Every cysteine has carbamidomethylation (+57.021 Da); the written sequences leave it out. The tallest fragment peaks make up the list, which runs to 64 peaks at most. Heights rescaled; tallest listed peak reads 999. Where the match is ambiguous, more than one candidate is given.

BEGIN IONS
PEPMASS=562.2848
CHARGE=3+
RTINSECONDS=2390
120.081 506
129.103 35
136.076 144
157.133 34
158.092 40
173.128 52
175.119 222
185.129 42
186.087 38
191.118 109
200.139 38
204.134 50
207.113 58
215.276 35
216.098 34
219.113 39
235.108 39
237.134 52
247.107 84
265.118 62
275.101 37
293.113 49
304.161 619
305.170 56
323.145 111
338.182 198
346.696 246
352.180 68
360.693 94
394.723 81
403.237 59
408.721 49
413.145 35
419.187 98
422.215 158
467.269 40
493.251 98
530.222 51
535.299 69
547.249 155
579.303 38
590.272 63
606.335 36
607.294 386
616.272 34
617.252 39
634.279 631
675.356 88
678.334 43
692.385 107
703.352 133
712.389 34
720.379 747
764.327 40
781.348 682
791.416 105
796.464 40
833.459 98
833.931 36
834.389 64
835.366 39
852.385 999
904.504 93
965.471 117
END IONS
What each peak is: 175.119 y1 +R, 304.161 y2 +E, 419.187 y3 +D, 547.249 y4 +Q, 634.279 y5 +S, 781.348 y6 +F, 852.385 y7 +A, 965.471 y8 +L, 186.087 b2 +GQ, 323.145 b3 +H, 422.215 b4 +V, 493.251 b5 +A, 607.294 b6 +N, 720.379 b7 +I, 360.693 b7++, 833.459 b8 +L, 904.504 b9 +A, 530.222 y4-NH3, 265.118 y4-H2O++, 616.272 y5-H2O, 617.252 y5-NH3, 764.327 y6-NH3, 835.366 y7-NH3, 590.272 b6-NH3, 703.352 b7-NH3, 352.180 b7-NH3++, 408.721 b8-NH3++, 158.092 a2, 579.303 a6, 692.385 a7, 157.133 int LA-CO, 185.129 int LA, 191.118 int AF-CO, 207.113 int FS-CO, 216.098 int SQ, 219.113 int AF, 235.108 int FS, 237.134 int HV, 120.081 imm F
Proposed sequence: GQHVANILAFSQDER - firm, 99%
Formula: C72H113N23O24 | Calculated mass: 1683.8329 Da | Error: -0.2 ppm | Bonds covered: 13 of 14 | Protein match: DNA gyrase subunit A (gyrA, Q0RUP1) | Location: 590-604 | Neutral mass: 1683.833 Da

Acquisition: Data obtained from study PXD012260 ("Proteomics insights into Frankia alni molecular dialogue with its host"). Sample from Frankia alni ACN14a. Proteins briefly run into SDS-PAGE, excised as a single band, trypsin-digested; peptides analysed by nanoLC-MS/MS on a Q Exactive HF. The sample: strain: ACN14a. Proteins were digested with trypsin.